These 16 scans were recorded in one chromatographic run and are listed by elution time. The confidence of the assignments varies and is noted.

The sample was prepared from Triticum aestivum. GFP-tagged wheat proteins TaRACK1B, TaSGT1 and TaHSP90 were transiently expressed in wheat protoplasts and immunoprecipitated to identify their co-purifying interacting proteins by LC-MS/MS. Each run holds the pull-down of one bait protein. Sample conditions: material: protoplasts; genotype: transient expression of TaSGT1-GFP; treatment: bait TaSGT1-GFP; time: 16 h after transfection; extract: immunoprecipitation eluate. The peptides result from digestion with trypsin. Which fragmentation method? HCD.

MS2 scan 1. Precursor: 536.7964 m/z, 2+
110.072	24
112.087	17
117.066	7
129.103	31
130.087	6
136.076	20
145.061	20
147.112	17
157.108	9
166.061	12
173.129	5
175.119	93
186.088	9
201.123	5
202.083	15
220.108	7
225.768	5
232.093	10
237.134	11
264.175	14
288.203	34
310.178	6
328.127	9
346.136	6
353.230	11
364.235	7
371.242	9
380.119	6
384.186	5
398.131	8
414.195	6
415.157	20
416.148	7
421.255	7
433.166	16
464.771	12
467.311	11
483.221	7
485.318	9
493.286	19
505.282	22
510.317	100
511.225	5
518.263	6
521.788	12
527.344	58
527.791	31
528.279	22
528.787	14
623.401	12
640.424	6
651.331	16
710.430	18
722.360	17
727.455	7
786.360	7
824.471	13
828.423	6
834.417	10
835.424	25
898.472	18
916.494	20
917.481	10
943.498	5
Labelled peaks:
m/z 175.12: y1 +R
m/z 527.34: y4 +PVR
m/z 640.42: y5 +I
m/z 727.46: y6 +S
m/z 364.24: y6++
m/z 421.26: y7++ +N
m/z 464.77: y8++ +S
m/z 493.29: y9++ +G
m/z 145.06: b2 +SG
m/z 232.09: b3 +S
m/z 346.14: b4 +N
m/z 433.17: b5 +S
m/z 898.47: b9
m/z 157.11: y1-H2O
m/z 510.32: y4-NH3
m/z 623.40: y5-NH3
m/z 710.43: y6-NH3
m/z 824.47: y7-NH3
m/z 328.13: b4-H2O
m/z 415.16: b5-H2O
m/z 416.15: b5-NH3
m/z 117.07: a2
m/z 527.79: precursor-H2O++
m/z 528.28: precursor-NH3++
m/z 173.13: int SI-CO
m/z 201.12: int SI
m/z 202.08: int SN
m/z 353.23: int PVR
m/z 112.09: imm(R-NH3)
Best match: SGSNSIPVRR, probability 0.98

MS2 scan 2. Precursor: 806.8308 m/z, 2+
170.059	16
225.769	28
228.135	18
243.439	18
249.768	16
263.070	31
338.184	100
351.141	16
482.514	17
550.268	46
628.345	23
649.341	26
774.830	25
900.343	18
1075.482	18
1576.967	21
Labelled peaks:
m/z 338.18: y2 +YR
m/z 550.27: y4 +PD
m/z 649.34: y5 +V
m/z 1075.48: y9
m/z 263.07: b2 +M(ox)D
m/z 774.83: precursor-CH4SO++
Best match: M(ox)DSTSSSHDVPDYR, probability 0.90

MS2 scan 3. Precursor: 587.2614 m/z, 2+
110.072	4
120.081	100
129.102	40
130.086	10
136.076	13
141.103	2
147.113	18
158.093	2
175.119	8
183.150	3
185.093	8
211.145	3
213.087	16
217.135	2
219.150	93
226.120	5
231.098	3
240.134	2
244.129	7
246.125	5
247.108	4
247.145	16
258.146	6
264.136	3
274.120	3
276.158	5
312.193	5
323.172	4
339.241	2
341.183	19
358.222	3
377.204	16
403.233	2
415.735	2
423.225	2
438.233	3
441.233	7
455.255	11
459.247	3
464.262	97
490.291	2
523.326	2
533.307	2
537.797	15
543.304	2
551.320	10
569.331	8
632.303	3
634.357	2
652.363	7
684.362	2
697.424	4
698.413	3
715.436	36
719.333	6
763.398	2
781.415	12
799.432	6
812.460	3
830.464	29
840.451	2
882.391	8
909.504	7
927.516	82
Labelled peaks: no assignments
Best match: not identified

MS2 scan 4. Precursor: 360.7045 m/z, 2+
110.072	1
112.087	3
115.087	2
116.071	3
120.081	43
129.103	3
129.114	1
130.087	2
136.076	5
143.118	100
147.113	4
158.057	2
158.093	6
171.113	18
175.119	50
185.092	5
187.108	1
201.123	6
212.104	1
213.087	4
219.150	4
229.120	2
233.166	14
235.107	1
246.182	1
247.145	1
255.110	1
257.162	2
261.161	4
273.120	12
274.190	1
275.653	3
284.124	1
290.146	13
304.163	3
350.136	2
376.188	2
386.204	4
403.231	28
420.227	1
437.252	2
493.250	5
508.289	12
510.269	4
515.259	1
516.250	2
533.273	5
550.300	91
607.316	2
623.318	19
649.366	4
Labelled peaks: no assignments
Best match: unidentified

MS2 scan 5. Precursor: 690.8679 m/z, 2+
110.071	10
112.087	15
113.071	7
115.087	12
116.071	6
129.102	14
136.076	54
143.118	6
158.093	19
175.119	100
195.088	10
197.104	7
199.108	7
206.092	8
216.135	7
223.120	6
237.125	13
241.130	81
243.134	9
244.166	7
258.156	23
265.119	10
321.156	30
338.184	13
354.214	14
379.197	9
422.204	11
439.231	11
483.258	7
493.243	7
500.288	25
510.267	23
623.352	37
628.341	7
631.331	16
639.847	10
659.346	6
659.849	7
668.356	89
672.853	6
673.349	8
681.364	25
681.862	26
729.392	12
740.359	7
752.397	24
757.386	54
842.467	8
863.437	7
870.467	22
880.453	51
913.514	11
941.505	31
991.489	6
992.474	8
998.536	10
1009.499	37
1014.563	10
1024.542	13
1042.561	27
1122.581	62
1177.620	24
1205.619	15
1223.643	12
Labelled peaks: no assignments
Best match: unassigned
Several fragments fit a peptide of similar m/z: TRLEQEIATYR [z=2] - y1 175.12, b2 258.16, y2 338.18, y3 439.23, y4 510.27, y5 623.35, b5 628.34, y6 752.40, b6 757.39, b7 870.47, y7 880.45, b8 941.51, y8 1009.50, y9 1122.58, b10 1205.62

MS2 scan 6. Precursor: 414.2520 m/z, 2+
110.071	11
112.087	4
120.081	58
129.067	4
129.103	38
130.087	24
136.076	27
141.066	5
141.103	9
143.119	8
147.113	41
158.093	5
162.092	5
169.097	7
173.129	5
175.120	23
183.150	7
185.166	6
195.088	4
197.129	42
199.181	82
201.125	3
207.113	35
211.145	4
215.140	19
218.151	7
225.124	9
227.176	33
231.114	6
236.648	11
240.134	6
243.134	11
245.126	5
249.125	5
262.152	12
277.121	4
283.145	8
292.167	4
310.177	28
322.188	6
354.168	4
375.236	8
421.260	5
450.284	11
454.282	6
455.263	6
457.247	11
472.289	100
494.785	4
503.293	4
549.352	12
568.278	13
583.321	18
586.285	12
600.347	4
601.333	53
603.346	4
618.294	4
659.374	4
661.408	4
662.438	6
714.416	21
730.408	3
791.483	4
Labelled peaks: no assignments
Best match: unknown

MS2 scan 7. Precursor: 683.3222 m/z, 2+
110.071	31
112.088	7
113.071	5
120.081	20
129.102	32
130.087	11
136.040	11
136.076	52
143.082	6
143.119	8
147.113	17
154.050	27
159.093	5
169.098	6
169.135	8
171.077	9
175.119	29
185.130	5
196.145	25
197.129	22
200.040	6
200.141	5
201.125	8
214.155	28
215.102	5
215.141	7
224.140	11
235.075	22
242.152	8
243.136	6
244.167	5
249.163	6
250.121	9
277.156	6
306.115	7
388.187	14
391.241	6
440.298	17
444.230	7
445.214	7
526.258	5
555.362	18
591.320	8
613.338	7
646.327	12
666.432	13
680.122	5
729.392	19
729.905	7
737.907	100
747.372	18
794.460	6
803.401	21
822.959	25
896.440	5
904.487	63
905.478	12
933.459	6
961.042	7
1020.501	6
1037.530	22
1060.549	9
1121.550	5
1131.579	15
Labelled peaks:
m/z 147.11: y1 +K
m/z 391.24: y3 +LM
m/z 591.32: y5 +AE
m/z 803.40: y7 +PD
m/z 1060.55: y10 +GVT
m/z 1131.58: y11 +A
m/z 235.08: b2 +SM(ox)
m/z 306.12: b3 +A
m/z 129.10: y1-H2O
m/z 130.09: y1-NH3
m/z 171.08: b2-CH4SO
Best match: SM(ox)AGVTPDAELMK, probability 0.85 or none of these, probability 0.15

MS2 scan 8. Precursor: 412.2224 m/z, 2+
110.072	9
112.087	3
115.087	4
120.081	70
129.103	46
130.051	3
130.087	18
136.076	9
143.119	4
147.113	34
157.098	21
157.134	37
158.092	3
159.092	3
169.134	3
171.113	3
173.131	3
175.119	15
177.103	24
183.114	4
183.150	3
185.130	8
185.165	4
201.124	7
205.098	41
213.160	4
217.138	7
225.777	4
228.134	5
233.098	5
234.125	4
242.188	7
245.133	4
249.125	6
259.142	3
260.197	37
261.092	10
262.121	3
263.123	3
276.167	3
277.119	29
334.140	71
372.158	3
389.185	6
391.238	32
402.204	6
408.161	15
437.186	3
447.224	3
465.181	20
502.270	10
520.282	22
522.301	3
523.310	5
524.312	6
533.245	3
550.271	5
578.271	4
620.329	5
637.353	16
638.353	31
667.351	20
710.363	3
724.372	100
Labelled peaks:
m/z 147.11: y1 +K
m/z 260.20: y2 +L
m/z 391.24: y3 +M
m/z 520.28: y4 +E
m/z 667.35: y5 +F
m/z 724.37: y6 +G
m/z 157.10: b2 +VG
m/z 130.09: y1-NH3
m/z 242.19: y2-H2O
m/z 502.27: y4-H2O
m/z 129.10: a2
m/z 177.10: int GF-CO
m/z 205.10: int GF
m/z 217.14: int ML-CO
m/z 233.10: int EM-CO
m/z 245.13: int ML
m/z 249.13: int FE-CO
m/z 261.09: int EM
m/z 277.12: int FE
m/z 334.14: int GFE
m/z 408.16: int FEM
m/z 465.18: int GFEM
m/z 120.08: imm(F)
Best match: VGFEMLK, probability 0.98

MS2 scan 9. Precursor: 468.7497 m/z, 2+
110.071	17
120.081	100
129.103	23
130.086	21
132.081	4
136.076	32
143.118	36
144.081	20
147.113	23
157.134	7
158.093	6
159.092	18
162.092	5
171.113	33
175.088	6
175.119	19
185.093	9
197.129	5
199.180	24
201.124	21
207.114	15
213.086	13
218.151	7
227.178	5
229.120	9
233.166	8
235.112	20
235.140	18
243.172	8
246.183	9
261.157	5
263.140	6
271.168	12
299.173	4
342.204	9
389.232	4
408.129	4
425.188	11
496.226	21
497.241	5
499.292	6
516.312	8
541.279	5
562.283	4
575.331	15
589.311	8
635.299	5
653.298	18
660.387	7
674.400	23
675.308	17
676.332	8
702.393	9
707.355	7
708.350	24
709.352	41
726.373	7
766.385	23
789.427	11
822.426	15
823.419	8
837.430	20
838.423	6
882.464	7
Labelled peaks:
m/z 147.11: y1 +K
m/z 218.15: y2 +A
m/z 516.31: y5 +QGI
m/z 702.39: y6 +W
m/z 789.43: y7 +S
m/z 235.11: b2 +FS
m/z 129.10: y1-H2O
m/z 130.09: y1-NH3
m/z 201.12: y2-NH3
m/z 499.29: y5-NH3
m/z 207.11: a2
m/z 299.17: int QGI
m/z 120.08: imm(F)
m/z 159.09: imm(W)
Best match: FSWQGIAK, probability 0.80 or none of these, probability 0.20

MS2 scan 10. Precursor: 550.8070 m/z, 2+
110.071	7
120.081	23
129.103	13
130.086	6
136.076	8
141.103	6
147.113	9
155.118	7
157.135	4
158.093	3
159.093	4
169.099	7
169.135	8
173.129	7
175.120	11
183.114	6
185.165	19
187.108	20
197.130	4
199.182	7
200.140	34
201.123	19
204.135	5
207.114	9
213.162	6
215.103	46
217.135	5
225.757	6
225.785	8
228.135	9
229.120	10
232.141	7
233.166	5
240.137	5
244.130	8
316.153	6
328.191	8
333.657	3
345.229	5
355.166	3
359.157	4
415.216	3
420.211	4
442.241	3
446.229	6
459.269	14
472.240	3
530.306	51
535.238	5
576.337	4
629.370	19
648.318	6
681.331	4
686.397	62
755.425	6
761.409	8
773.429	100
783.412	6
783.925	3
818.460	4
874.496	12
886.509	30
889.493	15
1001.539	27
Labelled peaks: no assignments
Best match: no peptide assigned

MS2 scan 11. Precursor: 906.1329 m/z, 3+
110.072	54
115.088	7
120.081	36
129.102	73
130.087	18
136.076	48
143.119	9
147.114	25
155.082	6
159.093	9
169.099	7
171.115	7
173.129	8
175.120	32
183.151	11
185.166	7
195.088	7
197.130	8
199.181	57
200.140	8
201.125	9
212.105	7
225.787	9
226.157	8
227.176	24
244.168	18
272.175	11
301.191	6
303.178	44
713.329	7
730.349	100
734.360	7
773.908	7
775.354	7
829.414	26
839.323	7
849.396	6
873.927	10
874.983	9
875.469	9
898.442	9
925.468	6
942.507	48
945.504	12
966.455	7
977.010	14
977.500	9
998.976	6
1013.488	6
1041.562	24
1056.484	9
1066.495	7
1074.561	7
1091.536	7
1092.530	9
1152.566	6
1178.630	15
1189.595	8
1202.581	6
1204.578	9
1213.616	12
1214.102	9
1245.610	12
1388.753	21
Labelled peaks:
m/z 175.12: y1 +R
m/z 303.18: y2 +Q
m/z 730.35: y6
m/z 829.41: y7 +V
m/z 942.51: y8 +L
m/z 1041.56: y9 +V
m/z 1178.63: y10 +H
m/z 1388.75: y12 +PI
m/z 773.91: y14++ +GT
m/z 874.98: y16++ +TT
m/z 977.01: y18++ +GM(ox)
m/z 1245.61: y23++
m/z 227.18: b2 +IL
m/z 713.33: y6-NH3
m/z 925.47: y8-NH3
m/z 199.18: a2
m/z 173.13: int LS-CO
m/z 197.13: int VP
m/z 201.13: int LS
m/z 212.11: int PN
m/z 110.07: imm(H)
m/z 136.08: imm(Y)
Best match: ILSGTYEGM(ox)TTGTPIHVLVPNTDQR, probability 0.90

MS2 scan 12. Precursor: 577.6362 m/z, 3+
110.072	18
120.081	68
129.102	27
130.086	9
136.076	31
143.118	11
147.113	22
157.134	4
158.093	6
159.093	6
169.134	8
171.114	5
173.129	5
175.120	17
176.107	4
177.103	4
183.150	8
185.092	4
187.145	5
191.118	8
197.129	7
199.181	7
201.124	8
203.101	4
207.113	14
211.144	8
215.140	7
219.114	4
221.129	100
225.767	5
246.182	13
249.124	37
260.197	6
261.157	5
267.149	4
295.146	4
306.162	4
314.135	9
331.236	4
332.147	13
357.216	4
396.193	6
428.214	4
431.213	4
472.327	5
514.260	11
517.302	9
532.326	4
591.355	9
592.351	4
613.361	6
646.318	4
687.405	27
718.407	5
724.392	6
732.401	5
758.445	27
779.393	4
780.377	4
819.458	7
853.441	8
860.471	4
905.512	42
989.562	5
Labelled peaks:
m/z 147.11: y1 +K
m/z 261.16: y2 +N
m/z 779.39: y6
m/z 514.26: b4
m/z 306.16: b5++ +P
m/z 724.39: b6 +I
m/z 853.44: b7 +E
m/z 129.10: y1-H2O
m/z 130.09: y1-NH3
m/z 249.12: b4-NH3++
m/z 120.08: imm(F)
Best match: ERDIPIEVFELENK, probability 0.75 or none of these, probability 0.25

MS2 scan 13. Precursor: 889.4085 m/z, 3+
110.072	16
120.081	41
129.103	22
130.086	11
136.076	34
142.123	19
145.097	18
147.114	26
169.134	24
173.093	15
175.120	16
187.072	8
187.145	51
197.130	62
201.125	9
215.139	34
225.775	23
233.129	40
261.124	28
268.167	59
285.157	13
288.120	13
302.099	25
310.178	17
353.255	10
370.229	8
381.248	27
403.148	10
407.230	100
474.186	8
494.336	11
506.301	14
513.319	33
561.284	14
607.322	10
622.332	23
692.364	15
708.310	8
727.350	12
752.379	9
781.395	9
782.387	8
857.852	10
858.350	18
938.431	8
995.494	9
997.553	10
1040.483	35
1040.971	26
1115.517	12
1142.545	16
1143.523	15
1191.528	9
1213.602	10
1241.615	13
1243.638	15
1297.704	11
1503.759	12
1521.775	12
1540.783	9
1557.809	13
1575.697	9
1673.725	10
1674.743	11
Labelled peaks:
m/z 147.11: y1 +K
m/z 310.18: y2 +Y
m/z 407.23: y3 +P
m/z 506.30: y4 +V
m/z 692.36: y6 +GE
m/z 1142.55: y10
m/z 1241.62: y11 +V
m/z 1040.48: y18++
m/z 215.14: b2 +IT
m/z 129.10: y1-H2O
m/z 130.09: y1-NH3
m/z 197.13: b2-H2O
m/z 268.17: b3-H2O
m/z 187.15: a2
m/z 145.10: int TA-CO
m/z 173.09: int TA
m/z 187.07: int AD
m/z 233.13: int PY-CO
m/z 261.12: int PY
m/z 288.12: int TAD
m/z 302.10: int ADD
m/z 403.15: int TADD
m/z 708.31: int PGETWH
m/z 110.07: imm(H)
m/z 120.08: imm(F)
m/z 136.08: imm(Y)
Best match: ITADDAPGETWHMVFSTDGEVPYK, probability 0.90

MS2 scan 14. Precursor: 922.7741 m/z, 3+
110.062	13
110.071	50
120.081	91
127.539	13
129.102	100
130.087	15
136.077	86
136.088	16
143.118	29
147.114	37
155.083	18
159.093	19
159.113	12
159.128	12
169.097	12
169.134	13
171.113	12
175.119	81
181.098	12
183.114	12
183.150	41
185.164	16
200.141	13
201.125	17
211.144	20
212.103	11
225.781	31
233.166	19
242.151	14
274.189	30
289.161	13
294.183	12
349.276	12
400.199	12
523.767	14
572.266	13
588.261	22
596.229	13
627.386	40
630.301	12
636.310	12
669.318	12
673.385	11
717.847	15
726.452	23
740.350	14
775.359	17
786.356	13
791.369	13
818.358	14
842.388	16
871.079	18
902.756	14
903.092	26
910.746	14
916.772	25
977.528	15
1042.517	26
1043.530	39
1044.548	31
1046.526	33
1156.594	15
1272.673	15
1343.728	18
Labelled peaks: no assignments
Best match: no reliable match

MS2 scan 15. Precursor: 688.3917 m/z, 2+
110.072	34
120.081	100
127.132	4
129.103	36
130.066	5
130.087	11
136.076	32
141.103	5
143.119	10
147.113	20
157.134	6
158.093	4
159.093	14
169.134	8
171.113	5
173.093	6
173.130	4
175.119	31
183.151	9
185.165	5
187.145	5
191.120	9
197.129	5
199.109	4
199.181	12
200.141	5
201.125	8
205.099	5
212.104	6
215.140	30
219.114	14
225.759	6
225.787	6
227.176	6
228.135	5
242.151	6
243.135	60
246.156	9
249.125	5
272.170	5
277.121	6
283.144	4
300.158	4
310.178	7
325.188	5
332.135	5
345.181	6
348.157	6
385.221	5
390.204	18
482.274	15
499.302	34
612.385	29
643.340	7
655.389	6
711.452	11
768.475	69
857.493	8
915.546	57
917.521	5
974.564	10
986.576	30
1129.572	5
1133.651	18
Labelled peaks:
m/z 175.12: y1 +R
m/z 499.30: y4 +PNI
m/z 612.39: y5 +I
m/z 711.45: y6 +V
m/z 768.48: y7 +G
m/z 915.55: y8 +F
m/z 986.58: y9 +A
m/z 1133.65: y10 +F
m/z 243.14: b2 +LE
m/z 390.20: b3 +F
m/z 158.09: y1-NH3
m/z 385.22: y3-NH3
m/z 482.27: y4-NH3
m/z 215.14: a2
m/z 191.12: int FA-CO
m/z 200.14: int NI-CO
m/z 205.10: int FG
m/z 212.10: int PN
m/z 219.11: int FA
m/z 228.14: int NI
m/z 249.13: int EF-CO
m/z 277.12: int EF
m/z 325.19: int IPN
m/z 348.16: int EFA
m/z 120.08: imm(F)
Best match: LEFAFGVIPNIR, probability 0.99

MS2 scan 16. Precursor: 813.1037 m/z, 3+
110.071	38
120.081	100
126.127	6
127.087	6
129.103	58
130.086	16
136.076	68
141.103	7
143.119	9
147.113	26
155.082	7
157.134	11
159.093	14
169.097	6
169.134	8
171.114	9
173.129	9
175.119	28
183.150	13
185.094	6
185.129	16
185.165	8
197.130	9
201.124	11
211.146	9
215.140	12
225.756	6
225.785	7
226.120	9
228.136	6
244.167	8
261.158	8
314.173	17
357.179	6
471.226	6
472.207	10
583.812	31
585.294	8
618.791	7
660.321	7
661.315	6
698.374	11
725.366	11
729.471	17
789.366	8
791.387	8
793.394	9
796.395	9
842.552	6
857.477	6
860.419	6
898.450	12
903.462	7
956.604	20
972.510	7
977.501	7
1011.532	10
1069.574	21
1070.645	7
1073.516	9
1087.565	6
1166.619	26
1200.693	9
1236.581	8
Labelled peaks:
m/z 147.11: y1 +K
m/z 261.16: y2 +N
m/z 857.48: y8
m/z 972.51: y9 +D
m/z 1069.57: y10 +P
m/z 1166.62: y11 +P
m/z 583.81: y11++
m/z 185.13: b2 +LA
m/z 314.17: b3 +E
m/z 898.45: b9
m/z 1011.53: b10 +I
m/z 129.10: y1-H2O
m/z 130.09: y1-NH3
m/z 157.13: a2
m/z 357.18: int PTGT
m/z 472.21: int PTGTD
m/z 120.08: imm(F)
Best match: LAEIPTGTDIIFPPDGQGLQLNK, probability 0.90